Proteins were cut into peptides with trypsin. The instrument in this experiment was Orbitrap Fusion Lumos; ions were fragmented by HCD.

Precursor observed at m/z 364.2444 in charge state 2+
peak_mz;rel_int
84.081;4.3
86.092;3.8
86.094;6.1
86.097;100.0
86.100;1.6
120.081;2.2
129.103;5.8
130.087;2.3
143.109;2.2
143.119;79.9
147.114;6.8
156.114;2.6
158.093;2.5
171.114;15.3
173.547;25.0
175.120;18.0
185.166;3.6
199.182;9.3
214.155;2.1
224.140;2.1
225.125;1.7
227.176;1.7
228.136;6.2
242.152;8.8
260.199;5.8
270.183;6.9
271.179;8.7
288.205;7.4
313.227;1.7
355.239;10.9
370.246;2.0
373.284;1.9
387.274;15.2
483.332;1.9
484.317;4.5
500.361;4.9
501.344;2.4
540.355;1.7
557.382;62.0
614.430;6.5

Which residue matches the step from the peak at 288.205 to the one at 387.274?
The difference is 99.069, which corresponds to valine (V), residue mass 99.068.

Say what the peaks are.
175.120 [y1] | 288.205 [y2] | 387.274 [y3] | 500.361 [y4] | 557.382 [y5] | 171.114 [b2] | 228.136 [b3] | 158.093 [y1-NH3] | 271.179 [y2-NH3] | 370.246 [y3-NH3] | 483.332 [y4-NH3] | 540.355 [y5-NH3] | 143.119 [a2] | 355.239 [prec-H2O++] | 270.183 [GLV internal] | 86.097 [imm. L/I]

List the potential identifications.
  GLGLVIR (very high, 98%)

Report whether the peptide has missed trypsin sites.
No, none.

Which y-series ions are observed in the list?
y1, y2, y3, y4 and y5.